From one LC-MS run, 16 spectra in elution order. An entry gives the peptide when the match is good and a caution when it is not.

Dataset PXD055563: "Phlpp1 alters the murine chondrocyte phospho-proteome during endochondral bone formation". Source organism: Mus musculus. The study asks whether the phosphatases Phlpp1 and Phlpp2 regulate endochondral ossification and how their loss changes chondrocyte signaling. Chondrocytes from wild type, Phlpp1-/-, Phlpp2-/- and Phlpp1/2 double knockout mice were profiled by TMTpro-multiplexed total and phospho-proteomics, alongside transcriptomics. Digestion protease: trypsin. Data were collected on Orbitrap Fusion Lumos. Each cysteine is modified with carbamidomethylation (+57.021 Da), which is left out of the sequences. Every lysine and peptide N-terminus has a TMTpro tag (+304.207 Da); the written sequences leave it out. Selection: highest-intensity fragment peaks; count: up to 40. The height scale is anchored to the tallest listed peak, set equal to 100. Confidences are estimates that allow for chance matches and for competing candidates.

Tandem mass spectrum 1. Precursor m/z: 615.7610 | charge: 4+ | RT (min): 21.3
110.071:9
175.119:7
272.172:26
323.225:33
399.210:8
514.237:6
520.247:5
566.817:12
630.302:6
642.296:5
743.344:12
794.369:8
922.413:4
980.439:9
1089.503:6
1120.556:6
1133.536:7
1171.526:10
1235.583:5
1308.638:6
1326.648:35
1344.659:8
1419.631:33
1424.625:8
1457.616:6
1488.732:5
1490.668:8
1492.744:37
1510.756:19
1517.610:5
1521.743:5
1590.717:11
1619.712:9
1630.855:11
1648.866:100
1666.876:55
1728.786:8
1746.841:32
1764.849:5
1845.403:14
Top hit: SERENAEDS(ph)DAETQDHSR (prob. 98%)
Elemental formula: C86[13C]7H148N29[15N]2O45P | Precursor mass error: -0.4 ppm | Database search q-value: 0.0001
Labelled peaks: Imm-H at 110.07, y1+ at 175.12, y3+ at 399.21, y4+ at 514.24, y5+ at 642.30, y6+ at 743.34, b7+ at 1120.56, b8+ at 1235.58, b10-H3PO4+ at 1419.63, b11-H3PO4+ at 1490.67, b10+ at 1517.61, b12-H3PO4+ at 1619.71

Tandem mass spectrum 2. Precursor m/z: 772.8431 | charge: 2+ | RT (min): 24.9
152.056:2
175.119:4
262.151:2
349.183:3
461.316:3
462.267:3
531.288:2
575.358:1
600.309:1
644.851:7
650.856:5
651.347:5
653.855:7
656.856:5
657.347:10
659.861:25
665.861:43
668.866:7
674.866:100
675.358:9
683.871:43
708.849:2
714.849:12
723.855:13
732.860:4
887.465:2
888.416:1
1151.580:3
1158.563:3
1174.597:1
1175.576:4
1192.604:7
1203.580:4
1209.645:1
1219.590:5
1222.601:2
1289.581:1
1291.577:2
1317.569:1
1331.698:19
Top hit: RNS(ph)SSS(ph)LSSR (prob. 25%); alternatively RNSS(ph)SS(ph)LSSR (prob. 20%); alternatively RNSSS(ph)S(ph)LSSR (prob. 20%); alternatively RNS(ph)SS(ph)SLSSR (prob. 5%)
Positional isomers that this scan does not fully resolve.
Labelled peaks for the leading candidate: y1+ at 175.12, y2+ at 262.15, y3+ at 349.18, b1+ at 461.32, y4+ at 462.27, y5-H3PO4+ at 531.29, b2+ at 575.36, precursor-H3PO4++ at 723.86

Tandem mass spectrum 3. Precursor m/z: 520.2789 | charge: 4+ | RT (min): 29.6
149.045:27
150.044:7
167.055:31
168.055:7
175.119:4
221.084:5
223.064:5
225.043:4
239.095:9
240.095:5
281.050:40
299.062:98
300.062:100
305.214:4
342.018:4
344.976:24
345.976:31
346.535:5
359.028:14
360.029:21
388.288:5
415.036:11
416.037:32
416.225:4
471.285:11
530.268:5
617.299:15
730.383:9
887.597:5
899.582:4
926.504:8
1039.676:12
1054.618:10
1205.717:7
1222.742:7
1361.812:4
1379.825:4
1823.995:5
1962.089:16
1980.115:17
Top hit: RRPRDS(ph)PVLSNSGPR (prob. 90%)
Elemental formula: C77[13C]7H146N29[15N]2O28P | Precursor mass error: -0.1 ppm | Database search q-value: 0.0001
Labelled peaks: y1+ at 175.12, cleaved tag at 305.21, y4+ at 416.23, y5+ at 530.27, y6+ at 617.30, y7+ at 730.38, y9+ at 926.50, b6-H3PO4+ at 1054.62

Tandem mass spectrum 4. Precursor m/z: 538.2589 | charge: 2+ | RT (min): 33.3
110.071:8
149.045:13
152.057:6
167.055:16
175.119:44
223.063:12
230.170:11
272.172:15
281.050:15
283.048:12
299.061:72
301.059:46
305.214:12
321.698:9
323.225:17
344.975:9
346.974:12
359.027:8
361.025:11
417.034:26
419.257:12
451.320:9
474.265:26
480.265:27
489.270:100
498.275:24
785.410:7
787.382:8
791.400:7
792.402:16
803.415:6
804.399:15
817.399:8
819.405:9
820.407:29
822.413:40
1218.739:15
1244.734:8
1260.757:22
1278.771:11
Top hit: GGSS(ph)LDR (prob. 50%); alternatively GGS(ph)SLDR (prob. 40%)
Positional isomers that this scan does not fully resolve.
Labelled peaks for the leading candidate: y1+ at 175.12, cleaved tag at 305.21, b2+ at 419.26, precursor-H3PO4++ at 489.27, b6-H3PO4+ at 803.42

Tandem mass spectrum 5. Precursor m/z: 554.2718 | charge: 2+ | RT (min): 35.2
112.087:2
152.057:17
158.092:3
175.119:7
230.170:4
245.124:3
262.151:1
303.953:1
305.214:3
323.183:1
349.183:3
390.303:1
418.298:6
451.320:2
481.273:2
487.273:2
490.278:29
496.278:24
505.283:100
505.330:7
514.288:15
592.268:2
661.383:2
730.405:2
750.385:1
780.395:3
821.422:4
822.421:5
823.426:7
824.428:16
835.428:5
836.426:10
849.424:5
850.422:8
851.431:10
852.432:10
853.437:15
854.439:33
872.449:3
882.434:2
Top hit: LSS(ph)SSSR (prob. 55%); alternatively LSSS(ph)SSR (prob. 45%)
Positional isomers that this scan does not fully resolve.
Labelled peaks for the leading candidate: Imm-R-NH3 at 112.09, y1-NH3+ at 158.09, y1+ at 175.12, y2-NH3+ at 245.12, y2+ at 262.15, cleaved tag at 305.21, y3+ at 349.18, a1+ at 390.30, b1+ at 418.30, precursor-H3PO4++ at 505.28, b2+ at 505.33, y6-H3PO4+ at 592.27, b4-H3PO4+ at 661.38

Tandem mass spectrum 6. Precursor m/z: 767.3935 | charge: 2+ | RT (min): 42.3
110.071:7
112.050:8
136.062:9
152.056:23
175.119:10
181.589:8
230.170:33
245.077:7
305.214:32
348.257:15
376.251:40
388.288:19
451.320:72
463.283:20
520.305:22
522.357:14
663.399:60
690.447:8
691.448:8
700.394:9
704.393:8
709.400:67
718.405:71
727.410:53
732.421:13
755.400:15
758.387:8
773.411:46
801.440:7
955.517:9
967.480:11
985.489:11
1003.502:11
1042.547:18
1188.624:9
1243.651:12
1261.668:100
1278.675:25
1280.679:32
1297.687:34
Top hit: ASGPSS(ph)PDK (prob. 99%)
Elemental formula: C50[13C]14H107N12[15N]4O24P | Precursor mass error: -0.5 ppm | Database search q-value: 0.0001
Labelled peaks: cleaved tag at 305.21, a1+ at 348.26, b1+ at 376.25, y1+ at 451.32, b2+ at 463.28, b3+ at 520.31, y3+ at 663.40, b5+ at 704.39, precursor-H3PO4++ at 718.41, y4-H3PO4+ at 732.42, precursor-H2O++ at 758.39, b6-H3PO4+ at 773.41, b8-H3PO4+ at 985.49

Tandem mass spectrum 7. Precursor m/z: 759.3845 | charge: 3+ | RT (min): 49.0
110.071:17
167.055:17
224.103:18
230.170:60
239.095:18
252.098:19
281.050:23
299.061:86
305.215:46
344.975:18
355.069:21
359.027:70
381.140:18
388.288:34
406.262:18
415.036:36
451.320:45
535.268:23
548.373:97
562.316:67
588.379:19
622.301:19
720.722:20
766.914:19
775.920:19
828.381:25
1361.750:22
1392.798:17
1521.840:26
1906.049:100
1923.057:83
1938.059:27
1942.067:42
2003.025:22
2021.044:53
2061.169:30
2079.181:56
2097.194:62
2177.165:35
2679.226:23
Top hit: TSS(ph)PNKEES(ph)PK (prob. 70%); alternatively TS(ph)SPNKEES(ph)PK (prob. 20%)
Positional isomers that this scan does not fully resolve.
Labelled peaks for the leading candidate: cleaved tag at 305.22, b1+ at 406.26, y1+ at 451.32, y2+ at 548.37, b3-H3PO4+ at 562.32

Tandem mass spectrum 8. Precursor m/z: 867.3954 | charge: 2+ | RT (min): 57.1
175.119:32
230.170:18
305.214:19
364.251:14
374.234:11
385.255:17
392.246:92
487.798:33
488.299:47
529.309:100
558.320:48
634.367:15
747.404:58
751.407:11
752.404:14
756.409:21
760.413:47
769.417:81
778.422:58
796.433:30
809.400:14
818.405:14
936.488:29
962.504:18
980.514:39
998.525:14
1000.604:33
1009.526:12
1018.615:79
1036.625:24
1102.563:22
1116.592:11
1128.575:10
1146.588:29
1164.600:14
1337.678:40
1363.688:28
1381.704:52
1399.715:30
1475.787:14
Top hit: SPS(ph)PSPTS(ph)PGSLR (prob. 60%); alternatively SPS(ph)PS(ph)PTSPGSLR (prob. 10%); alternatively S(ph)PSPSPTS(ph)PGSLR (prob. 10%); alternatively SPS(ph)PSPT(ph)SPGSLR (prob. 5%)
Positional isomers that this scan does not fully resolve.
Labelled peaks for the leading candidate: y1+ at 175.12, cleaved tag at 305.21, a1+ at 364.25, b1+ at 392.25, y5+ at 529.31, b3-H3PO4+ at 558.32, y8-H3PO4+ at 796.43, precursor-H3PO4++ at 818.41, y10-H3PO4+ at 980.51

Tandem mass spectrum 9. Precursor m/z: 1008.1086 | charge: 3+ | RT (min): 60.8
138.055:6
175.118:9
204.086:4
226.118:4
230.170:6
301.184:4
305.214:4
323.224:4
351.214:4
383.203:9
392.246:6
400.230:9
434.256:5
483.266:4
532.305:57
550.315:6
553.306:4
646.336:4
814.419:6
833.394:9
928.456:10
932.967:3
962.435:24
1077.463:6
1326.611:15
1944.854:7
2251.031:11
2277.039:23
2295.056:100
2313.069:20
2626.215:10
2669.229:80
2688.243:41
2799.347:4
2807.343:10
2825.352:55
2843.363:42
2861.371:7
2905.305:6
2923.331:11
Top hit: SGT(ph)PPRPGS(ph)VTNMQADECTATPQR (prob. 45%); alternatively SGT(ph)PPRPGSVT(ph)NMQADECTATPQR (prob. 35%); alternatively SGTPPRPGS(ph)VT(ph)NMQADECTATPQR (prob. 5%)
Positional isomers that this scan does not fully resolve.
Labelled peaks for the leading candidate: y1+ at 175.12, cleaved tag at 305.21, int PPR at 351.21, y3-NH3+ at 383.20, b1+ at 392.25, y3+ at 400.23, y4-H2O+ at 483.27, b3-H3PO4+ at 532.31, y7+ at 833.39, y8+ at 962.44, y9+ at 1077.46, y18-H3PO4+ at 1944.85, y21-H3PO4+ at 2295.06

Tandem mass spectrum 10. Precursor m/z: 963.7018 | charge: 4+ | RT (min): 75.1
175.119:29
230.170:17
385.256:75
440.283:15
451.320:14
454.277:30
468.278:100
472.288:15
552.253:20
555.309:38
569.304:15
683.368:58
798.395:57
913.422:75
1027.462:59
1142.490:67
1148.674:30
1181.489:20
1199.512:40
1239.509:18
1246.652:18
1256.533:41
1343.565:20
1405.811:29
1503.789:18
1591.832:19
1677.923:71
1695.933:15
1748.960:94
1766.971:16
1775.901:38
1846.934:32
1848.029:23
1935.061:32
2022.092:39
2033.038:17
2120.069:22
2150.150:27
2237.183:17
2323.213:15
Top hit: YSQDDNDGGSSSSGASSVAGSQGTVFKDS(ph)PLR (prob. 99%)
Elemental formula: C144[13C]14H250N41[15N]4O64P | Precursor mass error: +0.0 ppm | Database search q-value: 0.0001
Labelled peaks: y1+ at 175.12, y3+ at 385.26, a1+ at 440.28, y4-H3PO4+ at 454.28, b1+ at 468.28, y4+ at 552.25, b2+ at 555.31, y5-H3PO4+ at 569.30, b3+ at 683.37, b4+ at 798.40, b5+ at 913.42, b6+ at 1027.46, b7+ at 1142.49, y7-H3PO4+ at 1148.67, b8+ at 1199.51, b9-NH3+ at 1239.51, y7+ at 1246.65, b9+ at 1256.53, b10+ at 1343.57, y10-H3PO4+ at 1405.81, y10+ at 1503.79, y13-H3PO4+ at 1677.92, y14-H3PO4+ at 1748.96, y13+ at 1775.90, y14+ at 1846.93, y15-H3PO4+ at 1848.03, y16-H3PO4+ at 1935.06, y17-H3PO4+ at 2022.09, y16+ at 2033.04, y17+ at 2120.07, y19-H3PO4+ at 2150.15, y20-H3PO4+ at 2237.18

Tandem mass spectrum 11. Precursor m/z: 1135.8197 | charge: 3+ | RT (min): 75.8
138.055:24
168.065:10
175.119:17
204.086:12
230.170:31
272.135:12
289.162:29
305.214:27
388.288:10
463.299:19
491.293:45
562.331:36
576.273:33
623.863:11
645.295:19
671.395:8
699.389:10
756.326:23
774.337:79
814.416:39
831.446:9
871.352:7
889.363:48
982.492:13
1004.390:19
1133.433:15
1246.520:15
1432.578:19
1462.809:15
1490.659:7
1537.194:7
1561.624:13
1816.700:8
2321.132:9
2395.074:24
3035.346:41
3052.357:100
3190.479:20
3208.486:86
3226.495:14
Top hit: WAHDKFS(ph)GEEGEIEDDES(ph)GTENR (prob. 98%)
Elemental formula: C125[13C]14H209N33[15N]4O58P2 | Precursor mass error: +0.1 ppm
Labelled peaks: y1+ at 175.12, y2-NH3+ at 272.14, y2+ at 289.16, cleaved tag at 305.21, a1+ at 463.30, b1+ at 491.29, b2+ at 562.33, y5+ at 576.27, b5++ at 623.86, y6-H3PO4+ at 645.30, a3+ at 671.40, b3+ at 699.39, y7-H3PO4+ at 774.34, b4+ at 814.42, y8-H3PO4+ at 889.36, b12-H3PO4++ at 982.49, y9-H3PO4+ at 1004.39, y10-H3PO4+ at 1133.43, y11-H3PO4+ at 1246.52, y13-H3PO4+ at 1432.58, b7-H3PO4+ at 1462.81, y14-H3PO4+ at 1561.62, b15-H3PO4+ at 2321.13

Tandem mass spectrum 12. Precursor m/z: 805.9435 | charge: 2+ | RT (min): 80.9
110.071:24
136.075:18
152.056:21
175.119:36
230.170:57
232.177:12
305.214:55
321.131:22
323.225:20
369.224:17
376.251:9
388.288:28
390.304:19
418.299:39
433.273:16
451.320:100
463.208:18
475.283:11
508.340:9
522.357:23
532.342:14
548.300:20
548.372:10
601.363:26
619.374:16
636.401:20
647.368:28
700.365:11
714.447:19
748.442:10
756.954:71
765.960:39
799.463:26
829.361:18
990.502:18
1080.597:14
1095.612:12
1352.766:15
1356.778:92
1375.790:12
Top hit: INS(ph)IYNAK (prob. 99%)
Elemental formula: C57[13C]14H118N13[15N]4O22P | Precursor mass error: -0.1 ppm | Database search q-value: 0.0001
Labelled peaks: Imm-Y at 136.08, cleaved tag at 305.21, a1+ at 390.30, b1+ at 418.30, y1+ at 451.32, y2+ at 522.36, b2+ at 532.34, b3-H3PO4+ at 601.36, y3-NH3+ at 619.37, y3+ at 636.40, b4-H3PO4+ at 714.45, precursor-H3PO4++ at 756.95, y4+ at 799.46, y7-H3PO4+ at 1095.61

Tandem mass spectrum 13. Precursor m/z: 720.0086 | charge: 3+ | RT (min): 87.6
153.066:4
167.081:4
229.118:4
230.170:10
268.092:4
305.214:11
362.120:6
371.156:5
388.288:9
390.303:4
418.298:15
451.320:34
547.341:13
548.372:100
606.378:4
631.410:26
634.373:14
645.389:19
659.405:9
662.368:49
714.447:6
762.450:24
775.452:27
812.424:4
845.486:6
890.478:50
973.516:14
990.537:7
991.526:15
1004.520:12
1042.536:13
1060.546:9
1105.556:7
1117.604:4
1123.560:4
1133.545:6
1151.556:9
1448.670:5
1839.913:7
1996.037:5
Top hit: LEDLDTCM(ox)MT(ph)PK (prob. 95%)
Elemental formula: C75[13C]14H151N16[15N]4O32PS3 | Precursor mass error: -0.7 ppm | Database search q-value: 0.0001
Labelled peaks: int DL at 229.12, cleaved tag at 305.21, a1+ at 390.30, b1+ at 418.30, y1+ at 451.32, b2+ at 547.34, y2+ at 548.37, y3-H3PO4+ at 631.41, a3+ at 634.37, b3+ at 662.37, y4-H3PO4+ at 762.45, b4+ at 775.45, b5+ at 890.48, b6-H2O+ at 973.52, b6+ at 991.53, a7+ at 1123.56, b7-H2O+ at 1133.55, b7+ at 1151.56

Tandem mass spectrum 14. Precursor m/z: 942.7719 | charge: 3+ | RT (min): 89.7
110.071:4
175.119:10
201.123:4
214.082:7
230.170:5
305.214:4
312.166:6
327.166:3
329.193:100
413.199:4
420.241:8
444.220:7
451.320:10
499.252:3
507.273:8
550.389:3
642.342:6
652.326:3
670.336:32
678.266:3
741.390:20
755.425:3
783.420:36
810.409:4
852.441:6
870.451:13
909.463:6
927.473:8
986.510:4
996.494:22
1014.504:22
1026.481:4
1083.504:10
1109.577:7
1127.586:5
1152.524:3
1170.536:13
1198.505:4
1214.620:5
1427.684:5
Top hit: DSYLSGSLSSGSLSGSES(ph)PSLDPGR (prob. 98%)
Elemental formula: C108[13C]7H186N29[15N]2O49P | Precursor mass error: +0.3 ppm
Labelled peaks: y1+ at 175.12, int LS at 201.12, cleaved tag at 305.21, y3-NH3+ at 312.17, y3+ at 329.19, b1+ at 420.24, y4+ at 444.22, b2+ at 507.27, a3+ at 642.34, b3-H2O+ at 652.33, b3+ at 670.34, y7+ at 741.39, a4+ at 755.43, b4+ at 783.42, y8-H3PO4+ at 810.41, b5-H2O+ at 852.44, b5+ at 870.45, b6-H2O+ at 909.46, b6+ at 927.47, a7+ at 986.51, b7-H2O+ at 996.49, b7+ at 1014.50, y10-H3PO4+ at 1026.48, y11-H3PO4+ at 1083.50, b8-H2O+ at 1109.58, b8+ at 1127.59, y12-H3PO4+ at 1170.54, b9+ at 1214.62, b12-H2O+ at 1427.68

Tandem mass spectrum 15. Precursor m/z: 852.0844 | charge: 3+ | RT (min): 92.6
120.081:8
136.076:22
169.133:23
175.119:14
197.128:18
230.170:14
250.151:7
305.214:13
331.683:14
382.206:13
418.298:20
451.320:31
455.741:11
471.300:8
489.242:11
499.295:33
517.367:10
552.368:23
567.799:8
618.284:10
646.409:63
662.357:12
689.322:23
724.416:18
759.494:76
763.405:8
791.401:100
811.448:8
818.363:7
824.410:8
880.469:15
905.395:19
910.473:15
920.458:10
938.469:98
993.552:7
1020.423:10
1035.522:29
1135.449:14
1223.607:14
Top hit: GHYEFPVVDDLS(ph)SGDTK (prob. 95%); alternatively GHYEFPVVDDLSS(ph)GDTK (prob. 5%)
Positional isomers that this scan does not fully resolve.
Elemental formula: C98[13C]14H171N22[15N]4O39P | Precursor mass error: +1.1 ppm | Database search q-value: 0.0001
Labelled peaks for the leading candidate: Imm-F at 120.08, Imm-Y at 136.08, int PV-CO at 169.13, int PV at 197.13, b2++ at 250.15, cleaved tag at 305.21, b3++ at 331.68, y1+ at 451.32, a2+ at 471.30, b2+ at 499.30, y2+ at 552.37, b7++ at 567.80, b3+ at 662.36, y4+ at 724.42, a4+ at 763.41, b4+ at 791.40, y5+ at 811.45, y6-H3PO4+ at 880.47, a5+ at 910.47, b5-H2O+ at 920.46, b5+ at 938.47, y7-H3PO4+ at 993.55, b6+ at 1035.52, y9-H3PO4+ at 1223.61

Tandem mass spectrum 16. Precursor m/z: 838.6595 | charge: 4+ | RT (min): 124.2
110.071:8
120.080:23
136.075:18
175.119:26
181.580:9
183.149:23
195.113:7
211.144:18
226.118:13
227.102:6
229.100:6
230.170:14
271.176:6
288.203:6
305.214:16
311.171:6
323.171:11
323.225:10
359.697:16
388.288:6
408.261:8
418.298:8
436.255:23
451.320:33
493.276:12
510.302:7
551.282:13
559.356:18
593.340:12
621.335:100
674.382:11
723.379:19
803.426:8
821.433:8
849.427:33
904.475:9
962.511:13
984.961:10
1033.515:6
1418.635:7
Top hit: MGQPMLPILPPQLDSNDS(ph)ETEDATVLR (prob. 50%); alternatively MGQPMLPILPPQLDS(ph)NDSETEDATVLR (prob. 45%)
Positional isomers that this scan does not fully resolve.
Labelled peaks for the leading candidate: y1+ at 175.12, int LP-CO at 183.15, int PP at 195.11, int LP at 211.14, int QP at 226.12, int PM at 229.10, y2-NH3+ at 271.18, y2+ at 288.20, cleaved tag at 305.21, int PPQ at 323.17, a1+ at 408.26, b1+ at 436.26, b2+ at 493.28, int PPQLD at 551.28, y5+ at 559.36, a3+ at 593.34, b3+ at 621.34, y6+ at 674.38, y7+ at 803.43, a5+ at 821.43, b5+ at 849.43, y8+ at 904.48, b6+ at 962.51, y18-H3PO4++ at 984.96, y9+ at 1033.52, y13-H3PO4+ at 1418.64